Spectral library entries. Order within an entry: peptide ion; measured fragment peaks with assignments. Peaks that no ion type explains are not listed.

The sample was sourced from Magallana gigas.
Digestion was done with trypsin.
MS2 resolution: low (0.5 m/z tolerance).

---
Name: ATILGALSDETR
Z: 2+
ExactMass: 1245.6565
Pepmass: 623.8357
mz: [268.20,286.25,371.34,399.32,438.27,456.28,481.31,509.28,520.18,527.24,537.80,588.41,607.24,608.21,614.60,640.41,709.38,720.36,721.44,727.44,791.42,792.48,842.48,848.38,849.38,961.42,971.46]
intensity: [18,7,8,18,10,6,9,24,41,15,23,24,69,11,62,19,14,43,10,17,31,10,6,100,18,23,7]
ann: ["b3-H2O","b3","a4","b4","b5-H2O","b5","y9(2+)","b6-H2O","y4","b6","y10(2+)","y11(2+)","y5","y5+i","precursor-H2O(2+)","b7","b8-H2O","y6","y6+i","b8","y7","y7+i","b9","y8","y8+i","y9","b10"]
Confidence: 99%

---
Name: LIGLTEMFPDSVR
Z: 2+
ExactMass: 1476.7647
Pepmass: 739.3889
mz: [284.23,369.37,397.33,498.33,532.21,573.26,574.29,609.27,617.49,626.41,627.36,628.34,682.73,720.37,721.38,730.40,758.41,759.45,851.39,852.42,877.51,887.40,905.47,906.44,980.41,981.40,1081.44,1082.41,1251.53,1252.54,1303.63]
intensity: [14,13,6,7,5,100,19,13,15,9,15,5,11,90,36,70,14,5,44,17,5,18,30,11,39,16,71,30,38,16,5]
ann: ["b3","a4","b4","b5","y9-H2O(2+)","y5","y5+i","b6-H2O","y11-H2O(2+)","y11(2+)","b6","b6+i","y12(2+)","y6","y6+i","precursor-H2O(2+)","b7","b7+i","y7","y7+i","a8","b8-H2O","b8","b8+i","y8","y8+i","y9","y9+i","y11","y11+i","b12"]
Confidence: 99%

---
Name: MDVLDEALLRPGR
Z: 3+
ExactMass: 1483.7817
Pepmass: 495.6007
mz: [219.13,247.17,346.24,392.00,456.49,459.32,513.97,570.53,620.09,677.60]
intensity: [3,14,11,2,7,4,48,72,100,74]
ann: ["a2","b2","b3","y7(2+)","y8(2+)","b4","y9(2+)","y10(2+)","y11(2+)","y12(2+)"]
Confidence: 99%

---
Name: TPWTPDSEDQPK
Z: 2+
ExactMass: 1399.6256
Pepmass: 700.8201
mz: [244.22,354.27,385.31,458.16,468.27,486.25,487.22,592.89,601.89,650.41,691.65,818.31,898.47,914.45,915.39,916.40,1016.43,1017.45,1029.42,1030.34,1157.47,1202.53,1203.49]
intensity: [4,4,7,16,11,18,9,13,11,18,90,4,3,12,100,45,13,6,9,4,3,7,4]
ann: ["y2","y3-H2O","b3","a4 or y8(2+)","b4-H2O","b4","y4","y10-H2O(2+)","y10(2+)","y11(2+)","precursor-H2O(2+)","y7","y8-NH3","b8","y8","y8+i","y9","y9+i","b9","b9+i","b10","y10","y10+i"]
Confidence: 99%